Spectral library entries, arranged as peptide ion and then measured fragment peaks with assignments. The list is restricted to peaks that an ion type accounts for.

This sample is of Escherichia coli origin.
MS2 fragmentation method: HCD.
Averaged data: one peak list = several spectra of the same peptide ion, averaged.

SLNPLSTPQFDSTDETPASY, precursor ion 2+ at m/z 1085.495
159.076 2.7 "AS internal"
169.097 57.5 "PA internal"
173.128 19.8 "a(2)"
182.081 16.7 "y(1)"
183.149 13.4 "PL-CO internal"
201.123 16.3 "b(2)"
211.144 7.2 "PL internal"
212.103 5.2 "NP internal"
226.118 12.1 "PQ internal"
228.134 8.0 "LN internal"
238.118 4.9 "PAS-H2O internal"
251.103 6.3 "y(2)-H2O"
256.129 41.6 "PAS internal"
269.113 40.3 "y(2)"
270.145 6.1 "TPA internal"
280.165 9.7 "PLS-H2O internal"
298.176 12.2 "PLS internal"
315.166 17.5 "b(3)"
340.150 7.3 "y(3)"
357.177 6.1 "TPAS internal"
373.187 5.7 "PQF internal"
394.209 7.1 "b(4)-H2O"
395.192 3.7 "b(4)-NH3"
412.219 15.6 "b(4)"
419.193 15.1 "y(4)-H2O"
437.203 100.0 "y(4)"
488.213 22.7 "PQFD internal"
497.308 5.9 "a(5)"
508.276 3.6 "b(5)-NH3"
525.303 7.9 "b(5)"
538.250 14.4 "y(5)"
595.309 3.8 "b(6)-NH3"
612.336 7.3 "b(6)"
695.372 10.3 "b(7)-H2O"
696.364 2.9 "b(7)-H2O isotope"
713.383 12.2 "b(7)"
1457.602 17.4 "y(13)"
P(correct): 99%

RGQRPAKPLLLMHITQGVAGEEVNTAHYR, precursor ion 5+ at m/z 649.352
229.118 13.1 "EV internal"
230.114 20.6 "TQ internal"
316.114 8.5 "GEE internal"
324.166 8.0 "y(5)++"
338.182 20.2 "y(2)"
381.188 11.6 "y(6)++"
430.723 9.9 "y(7)++"
475.240 29.5 "y(3)"
500.298 62.8 "b(13)+++"
537.993 24.5 "b(14)+++"
546.279 38.0 "y(4)"
571.677 17.4 "b(15)+++"
588.276 10.1 "y(10)++"
614.362 20.6 "b(16)+++"
615.893 13.2 "b(11)++"
623.796 10.6 "y(11)++"
633.369 74.0 "b(17)+++"
647.324 40.9 "y(5)"
681.415 46.0 "b(12)++"
690.071 33.7 "b(19)+++"
701.841 11.3 "y(13)++"
709.078 29.3 "b(20)+++"
744.344 17.4 "y(6)-NH3"
749.944 36.8 "b(13)++"
752.092 45.4 "b(21)+++"
761.370 100.0 "y(6)"
795.108 50.5 "b(22)+++"
806.490 16.6 "b(14)++"
816.387 15.3 "y(15)++"
843.412 8.5 "y(7)-NH3"
860.438 36.1 "y(7)"
949.544 12.1 "b(17)++"
989.481 17.8 "y(8)"
1175.543 19.4 "y(10)"
1246.583 20.4 "y(11)"
P(correct): 99%